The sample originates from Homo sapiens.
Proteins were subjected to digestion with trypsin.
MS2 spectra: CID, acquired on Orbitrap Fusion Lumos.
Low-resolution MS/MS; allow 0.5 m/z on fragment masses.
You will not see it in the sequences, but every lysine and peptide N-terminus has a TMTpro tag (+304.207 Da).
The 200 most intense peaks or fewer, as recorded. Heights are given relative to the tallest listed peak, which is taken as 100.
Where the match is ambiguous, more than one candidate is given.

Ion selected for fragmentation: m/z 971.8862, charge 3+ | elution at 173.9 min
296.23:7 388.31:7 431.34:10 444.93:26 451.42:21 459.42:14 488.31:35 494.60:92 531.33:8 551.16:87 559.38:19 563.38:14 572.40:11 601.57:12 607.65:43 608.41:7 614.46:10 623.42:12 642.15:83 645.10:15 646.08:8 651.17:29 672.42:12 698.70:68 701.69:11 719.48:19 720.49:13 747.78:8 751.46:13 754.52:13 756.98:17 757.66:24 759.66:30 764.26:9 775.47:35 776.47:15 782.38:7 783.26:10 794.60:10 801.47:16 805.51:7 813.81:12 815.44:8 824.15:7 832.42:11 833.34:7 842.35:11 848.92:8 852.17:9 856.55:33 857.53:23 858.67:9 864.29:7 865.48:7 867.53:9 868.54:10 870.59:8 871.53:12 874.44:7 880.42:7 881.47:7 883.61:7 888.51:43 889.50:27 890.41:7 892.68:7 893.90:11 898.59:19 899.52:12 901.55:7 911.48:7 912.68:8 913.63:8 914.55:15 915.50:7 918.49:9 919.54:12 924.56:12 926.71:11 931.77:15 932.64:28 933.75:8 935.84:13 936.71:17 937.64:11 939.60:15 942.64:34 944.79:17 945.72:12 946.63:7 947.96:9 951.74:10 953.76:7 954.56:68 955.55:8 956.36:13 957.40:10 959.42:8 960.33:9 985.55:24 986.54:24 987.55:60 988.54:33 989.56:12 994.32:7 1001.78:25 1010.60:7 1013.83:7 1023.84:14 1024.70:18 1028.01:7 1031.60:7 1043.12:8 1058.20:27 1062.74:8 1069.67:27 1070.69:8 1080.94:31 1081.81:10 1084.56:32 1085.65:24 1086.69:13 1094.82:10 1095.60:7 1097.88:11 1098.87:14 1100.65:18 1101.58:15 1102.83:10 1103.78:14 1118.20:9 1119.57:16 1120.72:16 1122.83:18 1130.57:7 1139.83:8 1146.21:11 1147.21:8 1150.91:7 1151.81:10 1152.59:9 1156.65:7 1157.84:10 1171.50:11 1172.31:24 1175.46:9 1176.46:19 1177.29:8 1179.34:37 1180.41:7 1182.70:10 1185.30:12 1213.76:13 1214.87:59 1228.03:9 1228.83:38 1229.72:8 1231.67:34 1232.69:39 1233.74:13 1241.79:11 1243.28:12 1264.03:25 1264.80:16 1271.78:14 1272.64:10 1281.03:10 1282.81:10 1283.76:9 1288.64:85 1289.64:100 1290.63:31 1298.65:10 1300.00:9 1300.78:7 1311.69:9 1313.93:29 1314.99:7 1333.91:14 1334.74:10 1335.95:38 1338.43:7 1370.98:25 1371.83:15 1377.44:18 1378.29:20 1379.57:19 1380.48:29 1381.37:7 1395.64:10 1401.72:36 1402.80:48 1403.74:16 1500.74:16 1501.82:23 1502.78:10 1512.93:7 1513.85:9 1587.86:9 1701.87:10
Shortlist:
  EEPDLVLLSLVLGFVEHFLAVNR (secure)
PTMs: only the fixed ones
Formula: C130[13C]7H218N30[15N]2O37
Calculated mass: 2912.6336 Da
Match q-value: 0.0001
Protein match: Menin (MEN1, O00255)
Species: Homo sapiens
Neutral mass: 2912.637 Da
Interpreted peaks: 388.31 -> y3 | 459.42 -> y4 | 563.38 -> b2 | 572.40 -> y5 | 645.10 -> y11^2 | 701.69 -> y12^2 | 719.48 -> y6 | 756.98 -> b11^2 | 775.47 -> b4 | 776.47 -> b4 iso1 | 856.55 -> y7 | 857.53 -> y7 iso1 | 888.51 -> b5 | 889.50 -> b5 iso1 | 985.55 -> y8 | 987.55 -> b6 | 988.54 -> b6 iso1 | 1013.83 -> y18^2 | 1084.56 -> y9 | 1085.65 -> y9 iso1 | 1100.65 -> b7 | 1101.58 -> b7 iso1 | 1176.46 -> y21^2 | 1213.76 -> b8 | 1231.67 -> y10 | 1288.64 -> y11 | 1300.78 -> b9 | 1401.72 -> y12 | 1512.93 -> b11